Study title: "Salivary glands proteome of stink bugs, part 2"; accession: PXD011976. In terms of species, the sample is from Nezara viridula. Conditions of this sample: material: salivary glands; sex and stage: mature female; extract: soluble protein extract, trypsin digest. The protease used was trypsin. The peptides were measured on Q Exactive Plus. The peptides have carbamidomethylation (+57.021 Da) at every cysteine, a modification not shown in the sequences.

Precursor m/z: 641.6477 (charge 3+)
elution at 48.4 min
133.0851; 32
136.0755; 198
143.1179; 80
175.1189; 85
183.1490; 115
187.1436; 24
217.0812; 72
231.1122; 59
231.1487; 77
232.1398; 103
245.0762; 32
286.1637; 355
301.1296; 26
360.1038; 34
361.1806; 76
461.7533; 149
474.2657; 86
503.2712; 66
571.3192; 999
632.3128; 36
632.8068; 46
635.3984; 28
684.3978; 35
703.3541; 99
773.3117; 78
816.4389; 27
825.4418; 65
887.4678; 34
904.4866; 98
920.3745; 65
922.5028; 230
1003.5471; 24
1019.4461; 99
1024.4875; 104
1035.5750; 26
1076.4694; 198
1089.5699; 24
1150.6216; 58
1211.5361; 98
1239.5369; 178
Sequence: DEDIYHFVGYIPIEGR 99%
PTMs: none; Formula: C89H127N21O27; Mass error: +0.1 ppm; Bond coverage: 12 of 15; Protein: Ubiquitin carboxyl-terminal hydrolase (NEZAVI_LOCUS5711, A0A9P0EHL9); Location: 159-174
Interpreted peaks: 175.12 [y1+], 232.14 [y2+], 361.18 [y3+], 474.27 [y4+], 571.32 [y5+], 286.16 [y5++], 684.40 [y6+], 904.49 [y8+], 1003.55 [y9+], 1150.62 [y10+], 245.08 [b2+], 360.10 [b3+], 773.31 [b6+], 920.37 [b7+], 1019.45 [b8+], 1076.47 [b9+], 1239.54 [b10+], 887.47 [y8-NH3+], 217.08 [a2+], 1211.54 [a10+], 301.13 [int. YH], 136.08 [immonium Y]